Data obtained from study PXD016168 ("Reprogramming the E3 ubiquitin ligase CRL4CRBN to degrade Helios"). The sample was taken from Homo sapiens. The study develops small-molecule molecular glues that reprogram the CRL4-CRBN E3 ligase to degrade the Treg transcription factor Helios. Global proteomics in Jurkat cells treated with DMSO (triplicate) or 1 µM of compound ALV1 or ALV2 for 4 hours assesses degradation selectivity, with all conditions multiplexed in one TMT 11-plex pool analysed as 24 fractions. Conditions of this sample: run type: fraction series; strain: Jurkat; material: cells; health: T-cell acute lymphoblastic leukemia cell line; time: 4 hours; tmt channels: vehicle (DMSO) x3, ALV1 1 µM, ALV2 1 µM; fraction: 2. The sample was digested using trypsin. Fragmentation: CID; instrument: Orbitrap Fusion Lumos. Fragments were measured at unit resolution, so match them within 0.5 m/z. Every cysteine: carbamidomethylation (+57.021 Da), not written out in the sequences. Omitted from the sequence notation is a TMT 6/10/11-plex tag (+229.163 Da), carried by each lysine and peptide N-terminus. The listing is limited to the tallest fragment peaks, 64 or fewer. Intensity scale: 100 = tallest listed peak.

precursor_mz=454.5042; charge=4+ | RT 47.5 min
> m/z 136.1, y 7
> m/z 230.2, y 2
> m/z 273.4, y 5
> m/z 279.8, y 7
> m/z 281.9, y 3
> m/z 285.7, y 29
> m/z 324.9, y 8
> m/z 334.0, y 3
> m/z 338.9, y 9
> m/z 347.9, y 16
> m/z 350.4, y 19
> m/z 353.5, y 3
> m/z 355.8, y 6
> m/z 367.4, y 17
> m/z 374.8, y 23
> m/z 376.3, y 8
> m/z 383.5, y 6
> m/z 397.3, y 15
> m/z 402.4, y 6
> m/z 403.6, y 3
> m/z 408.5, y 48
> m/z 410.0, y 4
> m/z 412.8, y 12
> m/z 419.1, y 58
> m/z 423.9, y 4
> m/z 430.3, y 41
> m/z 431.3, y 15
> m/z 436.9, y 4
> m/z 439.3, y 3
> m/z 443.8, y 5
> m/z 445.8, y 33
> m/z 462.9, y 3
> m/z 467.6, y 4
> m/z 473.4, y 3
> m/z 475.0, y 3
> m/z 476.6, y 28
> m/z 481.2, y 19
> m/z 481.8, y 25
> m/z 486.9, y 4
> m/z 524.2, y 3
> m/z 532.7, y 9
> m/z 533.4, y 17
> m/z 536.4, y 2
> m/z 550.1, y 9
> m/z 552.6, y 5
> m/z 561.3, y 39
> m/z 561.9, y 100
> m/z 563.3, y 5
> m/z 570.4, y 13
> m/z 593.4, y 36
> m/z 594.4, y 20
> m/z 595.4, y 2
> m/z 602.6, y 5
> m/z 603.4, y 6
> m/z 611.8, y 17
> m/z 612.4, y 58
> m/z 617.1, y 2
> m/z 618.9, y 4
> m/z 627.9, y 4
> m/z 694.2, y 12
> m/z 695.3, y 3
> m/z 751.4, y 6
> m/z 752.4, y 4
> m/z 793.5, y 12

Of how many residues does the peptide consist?
It contains 11 residues.

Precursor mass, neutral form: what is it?
By the relation M = (m/z − 1.00728) × 4, M is 1813.988 Da.

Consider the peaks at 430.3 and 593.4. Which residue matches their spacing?
The step is 163.1; tyrosine (Y) has residue mass 163.1 and matches it.

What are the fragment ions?
408.5 y8+++ | 430.3 b2+ | 561.3 y7++ | 593.4 b3+ | 476.6 y5++ | 374.8 y7+++ | 350.4 y3++ | 611.8 y8++ | 367.4 b5-H2O++ | 347.9 b4++ | 431.3 b2+ M+1 | 694.2 b4+ | 532.7 y6++ | 376.3 y1+ or b5++ | 136.1 imm. Y | 751.4 b5+ | 695.3 b4+ M+1

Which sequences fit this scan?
{"TVYTGIDHHWK": "99%"}

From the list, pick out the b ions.
b2, b3, b4 and b5.